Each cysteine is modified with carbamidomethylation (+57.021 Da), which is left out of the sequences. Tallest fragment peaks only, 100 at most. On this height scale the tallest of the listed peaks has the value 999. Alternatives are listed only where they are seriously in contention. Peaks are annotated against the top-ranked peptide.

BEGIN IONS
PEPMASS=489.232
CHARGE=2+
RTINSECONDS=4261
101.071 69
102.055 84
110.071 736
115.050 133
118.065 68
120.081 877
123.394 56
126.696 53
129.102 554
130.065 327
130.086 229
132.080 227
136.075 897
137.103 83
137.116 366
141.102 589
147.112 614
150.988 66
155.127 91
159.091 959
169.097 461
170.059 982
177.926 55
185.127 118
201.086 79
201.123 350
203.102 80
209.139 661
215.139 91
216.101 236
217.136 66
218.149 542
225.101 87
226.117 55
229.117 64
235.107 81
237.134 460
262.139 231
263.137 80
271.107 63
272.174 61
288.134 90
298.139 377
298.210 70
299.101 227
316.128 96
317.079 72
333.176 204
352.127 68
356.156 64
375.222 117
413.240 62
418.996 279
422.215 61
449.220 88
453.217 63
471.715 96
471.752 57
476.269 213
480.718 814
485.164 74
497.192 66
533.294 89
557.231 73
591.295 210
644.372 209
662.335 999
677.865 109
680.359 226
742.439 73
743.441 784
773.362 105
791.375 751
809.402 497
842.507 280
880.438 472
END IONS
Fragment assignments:
mz,ion
147.112,y1 +K
262.139,y2 +D
375.222,y3 +L
476.269,y4 +T
591.295,y5 +D
662.335,y6 +A
791.375,y7 +E
316.128,b2 +WE
129.102,y1-H2O
130.086,y1-NH3
773.362,y7-H2O
288.134,a2
480.718,p-NH3++
102.055,Imm-E
159.091,Imm-W
Matches:
#1 WEADTLDK, probability 0.99
PTMs: none; Calculated mass: 976.4502 Da; Bond coverage: 7 of 7; Source protein: Serine/threonine-protein kinase ULK3 (ULK3, Q6PHR2); Position in protein: 451-458; Protein's organism: Homo sapiens; Neutral mass: 976.449 Da
Likely also present: PAEFTVDAK/2 at m/z 489.25, with b2 169.097, y2 218.149, b3 298.139, y3 333.176, y5 533.294, y6 680.359, y7 809.402, y8 880.438

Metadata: Sample: Homo sapiens. The sample: material: cells; strain: 143B.TK- and its rho0 derivative (mixed); method: SILAC labelling, Q Exactive; silac mix: rho0 cells versus parental 143B.TK- cells; fraction: pH 5. Proteins were digested with trypsin. The data were collected using HCD fragmentation.